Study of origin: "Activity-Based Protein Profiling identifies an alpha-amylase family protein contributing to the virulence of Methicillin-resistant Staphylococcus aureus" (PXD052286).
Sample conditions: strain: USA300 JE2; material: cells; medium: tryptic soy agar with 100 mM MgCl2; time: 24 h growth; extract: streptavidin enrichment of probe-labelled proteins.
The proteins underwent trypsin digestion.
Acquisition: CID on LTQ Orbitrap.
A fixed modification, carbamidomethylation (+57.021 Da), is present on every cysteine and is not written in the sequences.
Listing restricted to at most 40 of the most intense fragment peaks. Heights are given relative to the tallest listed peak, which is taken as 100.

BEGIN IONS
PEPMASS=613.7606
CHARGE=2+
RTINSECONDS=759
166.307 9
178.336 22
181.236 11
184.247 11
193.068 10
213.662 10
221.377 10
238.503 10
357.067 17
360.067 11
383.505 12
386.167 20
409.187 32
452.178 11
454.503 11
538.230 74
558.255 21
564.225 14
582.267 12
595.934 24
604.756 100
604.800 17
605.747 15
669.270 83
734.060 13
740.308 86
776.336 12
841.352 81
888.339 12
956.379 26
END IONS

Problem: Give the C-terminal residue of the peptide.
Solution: Arginine, written R.

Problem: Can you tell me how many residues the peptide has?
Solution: 11 residues in total.

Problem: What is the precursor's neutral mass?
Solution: Subtract 1.00728 from the m/z and multiply the result by 2: 1225.507 Da.

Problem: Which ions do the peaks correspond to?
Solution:
409.19 → y3
538.23 → y4
669.27 → y5
740.31 → y6
841.35 → y7
956.38 → y8
564.23 → y10^2
386.17 → b4
558.26 → b6
604.76 → parent-H2O^2

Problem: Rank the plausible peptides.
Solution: VGNDTAMEM(+15.99)SR
Chance of being right: 99%

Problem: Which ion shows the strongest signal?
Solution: The peak at m/z 604.756 comes from parent-H2O^2, that is, the whole peptide after loss of water.

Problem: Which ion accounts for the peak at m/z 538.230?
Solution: The identity of the m/z 538.230 peak is y4: the last 4 residues (EMSR), charge 1+.